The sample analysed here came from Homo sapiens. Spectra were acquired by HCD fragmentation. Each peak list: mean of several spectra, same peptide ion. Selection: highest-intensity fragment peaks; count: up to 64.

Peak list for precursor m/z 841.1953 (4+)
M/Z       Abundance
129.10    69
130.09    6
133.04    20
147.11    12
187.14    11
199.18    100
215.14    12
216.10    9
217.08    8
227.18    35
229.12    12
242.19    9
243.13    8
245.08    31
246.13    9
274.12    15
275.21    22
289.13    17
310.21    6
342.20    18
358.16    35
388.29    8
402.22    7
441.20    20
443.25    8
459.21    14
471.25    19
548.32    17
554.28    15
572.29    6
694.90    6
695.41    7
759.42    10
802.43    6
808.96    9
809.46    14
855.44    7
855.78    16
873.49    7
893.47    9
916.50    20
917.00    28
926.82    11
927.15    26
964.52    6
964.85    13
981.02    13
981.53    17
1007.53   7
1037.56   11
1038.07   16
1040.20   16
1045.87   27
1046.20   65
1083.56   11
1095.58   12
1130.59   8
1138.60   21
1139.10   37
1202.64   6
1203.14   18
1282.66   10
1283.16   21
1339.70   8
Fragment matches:
a2 199.18
y1-H2O 129.10
y26+++ M+1 1046.20
y19++ M+1 1139.10
int LDE 358.16
b2 227.18
y15++ M+1 917.00
y26+++ 1045.87
y23+++ M+1 927.15
y2 275.21
y21++ M+1 1283.16
y19++ 1138.60
imm. C(cam) 133.04
y15++ 916.50
b4 471.25
b3 342.20
y16++ M+1 981.53
y4 548.32
y17++ M+1 1038.07
y21+++ M+1 855.78
int DELT 459.21
y13++ M+1 809.46
y24+++ M+1 964.85
y16++ 981.02
y1 147.11
y27+++ 1083.56
y17++ 1037.56
y23+++ 926.82
y12++ 759.42
y21++ 1282.66
y13++ 808.96
y3 388.29
a4 443.25
y21+++ 855.44
y25+++ 1007.53
y11++ M+1 695.41
int LC(+57.02)K 402.22
y24+++ 964.52
y1-NH3 130.09
y11++ 694.90
y20++ 1202.64
Leading candidate: ILDELTLC(+57.02)KSDLESQVESLREELIC(+57.02)LKK [confident, 99%]
Mods: carbamidomethylation on C8 and carbamidomethylation on C25
Calculated mass: 3360.7520 Da
Intensity explained: 75%
Cleavages seen: 18 of 27
Source protein: Keratin, type I cuticular Ha4 (KRT34, O76011)
Residues: 165-192
Order not fixed by the main ion series: T6-L7, S10-D11, S14-Q15, S18-I24